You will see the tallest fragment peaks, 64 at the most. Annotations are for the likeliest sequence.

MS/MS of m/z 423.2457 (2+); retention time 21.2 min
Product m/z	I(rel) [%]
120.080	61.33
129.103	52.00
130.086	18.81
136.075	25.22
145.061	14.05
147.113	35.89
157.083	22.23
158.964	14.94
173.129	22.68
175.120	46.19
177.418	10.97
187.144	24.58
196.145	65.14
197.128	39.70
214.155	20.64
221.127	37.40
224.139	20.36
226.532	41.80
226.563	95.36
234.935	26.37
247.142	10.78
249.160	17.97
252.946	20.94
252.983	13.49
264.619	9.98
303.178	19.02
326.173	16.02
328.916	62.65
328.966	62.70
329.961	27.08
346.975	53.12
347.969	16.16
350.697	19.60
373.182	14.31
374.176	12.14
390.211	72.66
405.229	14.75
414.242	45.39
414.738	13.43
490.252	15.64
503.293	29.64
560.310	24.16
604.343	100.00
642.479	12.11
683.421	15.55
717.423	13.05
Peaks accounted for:
- 175.120: y1 +R
- 303.178: y2 +Q
- 390.211: y3 +S
- 503.293: y4 +L
- 604.343: y5 +T
- 717.423: y6 +L
- 373.182: y3-NH3
- 224.139: b2-H2O
- 326.173: b3-NH3
- 214.155: a2
- 414.242: prec-H2O++
- 414.738: prec-NH3++
Proposed sequence: QLTLSQR, probability 99%
Modifications: none
Molecular formula: C35H64N12O12
Theoretical neutral mass: 844.4767 Da
Bonds covered: 6 of 6
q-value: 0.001
Order taken from the database: none

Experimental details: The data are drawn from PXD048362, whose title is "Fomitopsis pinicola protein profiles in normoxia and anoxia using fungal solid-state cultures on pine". The sample is from Fomitopsis pinicola. Protein cleavage by trypsin. Instrument of acquisition: Orbitrap Exploris 480.